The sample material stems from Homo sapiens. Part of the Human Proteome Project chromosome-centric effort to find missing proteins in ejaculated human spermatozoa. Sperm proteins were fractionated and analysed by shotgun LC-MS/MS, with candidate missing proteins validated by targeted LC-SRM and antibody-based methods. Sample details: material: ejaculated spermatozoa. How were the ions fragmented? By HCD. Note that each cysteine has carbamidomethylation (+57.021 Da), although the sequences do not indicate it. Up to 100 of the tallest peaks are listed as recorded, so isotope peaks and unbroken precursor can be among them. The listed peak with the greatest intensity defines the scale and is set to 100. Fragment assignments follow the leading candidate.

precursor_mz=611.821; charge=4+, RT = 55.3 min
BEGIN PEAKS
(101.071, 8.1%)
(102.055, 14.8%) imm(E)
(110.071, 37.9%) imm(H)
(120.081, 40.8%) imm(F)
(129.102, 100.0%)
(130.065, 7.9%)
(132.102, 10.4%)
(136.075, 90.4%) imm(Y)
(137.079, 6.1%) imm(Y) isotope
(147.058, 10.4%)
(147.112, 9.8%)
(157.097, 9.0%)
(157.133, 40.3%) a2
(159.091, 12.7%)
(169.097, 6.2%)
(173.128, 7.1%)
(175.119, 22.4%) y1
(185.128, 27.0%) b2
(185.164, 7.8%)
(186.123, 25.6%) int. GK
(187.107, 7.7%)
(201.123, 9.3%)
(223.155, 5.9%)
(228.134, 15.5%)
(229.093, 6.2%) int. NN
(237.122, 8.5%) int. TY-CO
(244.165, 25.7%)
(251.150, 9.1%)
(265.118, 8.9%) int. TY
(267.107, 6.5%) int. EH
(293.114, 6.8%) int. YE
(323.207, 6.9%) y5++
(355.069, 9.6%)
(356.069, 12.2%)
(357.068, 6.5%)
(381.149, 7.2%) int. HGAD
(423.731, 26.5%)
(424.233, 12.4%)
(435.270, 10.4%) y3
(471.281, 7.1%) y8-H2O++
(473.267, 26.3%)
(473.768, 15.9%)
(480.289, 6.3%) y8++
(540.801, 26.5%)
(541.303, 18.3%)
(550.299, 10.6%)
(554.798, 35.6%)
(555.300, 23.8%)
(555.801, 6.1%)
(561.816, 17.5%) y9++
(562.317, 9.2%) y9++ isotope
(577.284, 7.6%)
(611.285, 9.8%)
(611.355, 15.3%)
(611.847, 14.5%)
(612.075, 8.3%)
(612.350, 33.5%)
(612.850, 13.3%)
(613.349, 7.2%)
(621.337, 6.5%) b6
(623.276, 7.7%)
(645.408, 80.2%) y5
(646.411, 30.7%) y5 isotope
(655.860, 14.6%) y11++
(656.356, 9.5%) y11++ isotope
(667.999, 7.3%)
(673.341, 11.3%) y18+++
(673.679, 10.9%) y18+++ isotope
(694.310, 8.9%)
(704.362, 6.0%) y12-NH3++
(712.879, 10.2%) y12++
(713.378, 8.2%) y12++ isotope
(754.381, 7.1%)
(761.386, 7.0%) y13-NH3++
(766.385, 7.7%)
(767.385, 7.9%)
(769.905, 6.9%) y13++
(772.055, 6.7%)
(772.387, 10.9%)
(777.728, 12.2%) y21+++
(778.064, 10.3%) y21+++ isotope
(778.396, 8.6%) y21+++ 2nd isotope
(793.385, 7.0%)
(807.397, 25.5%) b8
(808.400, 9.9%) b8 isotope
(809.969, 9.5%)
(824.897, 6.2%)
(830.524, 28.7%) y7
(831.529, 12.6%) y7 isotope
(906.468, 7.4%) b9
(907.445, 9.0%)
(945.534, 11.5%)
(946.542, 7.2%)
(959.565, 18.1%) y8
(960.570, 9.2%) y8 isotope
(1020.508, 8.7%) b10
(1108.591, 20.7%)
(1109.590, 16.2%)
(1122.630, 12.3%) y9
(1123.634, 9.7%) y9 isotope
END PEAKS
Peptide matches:
#1 IALEHGADVNNSTYEGKPIFLR (confidence 99%)
Mods: none; Formula: C109H170N30O34; Protein match: Ankyrin repeat and EF-hand domain-containing protein 1 (ANKEF1, Q9NU02); Location: 134-155